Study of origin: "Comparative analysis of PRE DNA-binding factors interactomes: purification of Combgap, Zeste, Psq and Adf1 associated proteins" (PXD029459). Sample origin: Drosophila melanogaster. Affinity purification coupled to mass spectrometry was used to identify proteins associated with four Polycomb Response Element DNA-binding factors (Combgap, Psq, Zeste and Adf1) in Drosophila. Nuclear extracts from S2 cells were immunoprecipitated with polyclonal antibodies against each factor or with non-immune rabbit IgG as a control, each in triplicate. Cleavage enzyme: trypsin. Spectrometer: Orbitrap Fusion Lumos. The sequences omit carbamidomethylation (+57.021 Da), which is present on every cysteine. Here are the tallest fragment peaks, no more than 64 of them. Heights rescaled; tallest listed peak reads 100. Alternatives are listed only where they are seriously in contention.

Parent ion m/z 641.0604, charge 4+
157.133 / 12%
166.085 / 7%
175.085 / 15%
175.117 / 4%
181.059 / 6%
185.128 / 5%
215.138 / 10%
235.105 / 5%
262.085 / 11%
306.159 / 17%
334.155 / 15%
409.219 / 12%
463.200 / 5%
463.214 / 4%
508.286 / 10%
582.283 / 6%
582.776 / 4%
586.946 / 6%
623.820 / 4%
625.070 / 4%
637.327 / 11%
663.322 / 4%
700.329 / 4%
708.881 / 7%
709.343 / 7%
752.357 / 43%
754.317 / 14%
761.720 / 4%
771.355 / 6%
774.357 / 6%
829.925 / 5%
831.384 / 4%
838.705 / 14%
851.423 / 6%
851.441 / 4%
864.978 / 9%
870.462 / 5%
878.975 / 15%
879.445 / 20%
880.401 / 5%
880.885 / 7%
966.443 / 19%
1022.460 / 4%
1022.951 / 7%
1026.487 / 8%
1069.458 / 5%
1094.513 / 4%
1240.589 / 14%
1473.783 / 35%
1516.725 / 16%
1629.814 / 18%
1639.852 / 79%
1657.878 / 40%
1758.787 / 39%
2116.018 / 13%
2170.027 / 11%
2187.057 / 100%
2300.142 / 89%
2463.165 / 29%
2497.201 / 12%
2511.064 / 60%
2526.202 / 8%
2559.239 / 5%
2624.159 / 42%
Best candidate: NM(ox)LAENDKLVEEIFQHEDKDK, probability 0.90
PTMs: oxidation on M2; Elemental formula: C109H173N29O40S; Backbone bonds with an ion: 6 of 20; Stretches of unproven order: N1-M2, E5-K8, V10-Q15, H16-K21
Marked peaks:
ion	m/z
b2	262.085
y11-H2O(2+)	700.329
y6	771.355
y12	1516.725
y13	1629.814
y17	2116.018
y18-NH3	2170.027
y18	2187.057
y19	2300.142
Probable co-eluting peptide: AIYDYEAQDVDEVSFR, charge 3, m/z 640.63; its peaks: y1 175.117, b2 185.128, y3 409.219, y4 508.286, y5 637.327, y6 752.357, y7 851.423, y9 1094.513